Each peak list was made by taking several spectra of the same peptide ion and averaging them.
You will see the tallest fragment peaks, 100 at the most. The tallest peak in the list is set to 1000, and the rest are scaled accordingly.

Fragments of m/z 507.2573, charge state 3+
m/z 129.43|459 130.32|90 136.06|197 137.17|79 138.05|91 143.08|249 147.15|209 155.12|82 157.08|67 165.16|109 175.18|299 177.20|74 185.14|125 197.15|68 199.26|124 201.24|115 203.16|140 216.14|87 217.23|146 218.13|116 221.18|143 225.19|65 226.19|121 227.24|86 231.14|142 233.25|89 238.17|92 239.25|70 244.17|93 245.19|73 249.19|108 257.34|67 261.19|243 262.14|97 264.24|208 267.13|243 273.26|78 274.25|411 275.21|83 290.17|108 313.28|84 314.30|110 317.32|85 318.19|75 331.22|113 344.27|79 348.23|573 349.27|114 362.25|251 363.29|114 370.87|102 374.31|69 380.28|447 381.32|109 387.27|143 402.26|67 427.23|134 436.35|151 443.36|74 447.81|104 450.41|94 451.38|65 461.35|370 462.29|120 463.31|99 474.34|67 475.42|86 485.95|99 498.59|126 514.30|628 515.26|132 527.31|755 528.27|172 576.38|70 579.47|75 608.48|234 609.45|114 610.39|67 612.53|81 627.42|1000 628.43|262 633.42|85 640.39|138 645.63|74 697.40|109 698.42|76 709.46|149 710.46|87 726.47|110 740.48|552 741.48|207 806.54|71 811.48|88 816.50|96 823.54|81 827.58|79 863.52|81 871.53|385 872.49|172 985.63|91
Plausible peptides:
1. HELM(ox)LGNTFISNK [confident]
Elemental formula: C66H106N18O21S
Protein match: Tocopherol cyclase, chloroplastic (SXD1, Q94FY8)
Residues: 154-166
Species: Zea mays
Ion assignments:
147.15 → y1
244.17 → y2-NH3
249.19 → b2-H2O
261.19 → y2
264.24 → b4++
267.13 → b2
331.22 → y3-NH3
348.23 → y3
362.25 → b3-H2O
380.28 → b3
381.32 → b3 iso1
443.36 → y4-H2O
461.35 → y4
462.29 → y4 iso1
527.31 → b4
528.27 → b4 iso1
608.48 → y5
609.45 → y5 iso1
627.42 → y11++
640.39 → b5
697.40 → b6
709.46 → y6
710.46 → y6 iso1
806.54 → y7-NH3
811.48 → b7
823.54 → y7

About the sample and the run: Sample organism: Zea mays. Acquired with HCD fragmentation. Low-resolution MS/MS; allow 0.5 m/z on fragment masses.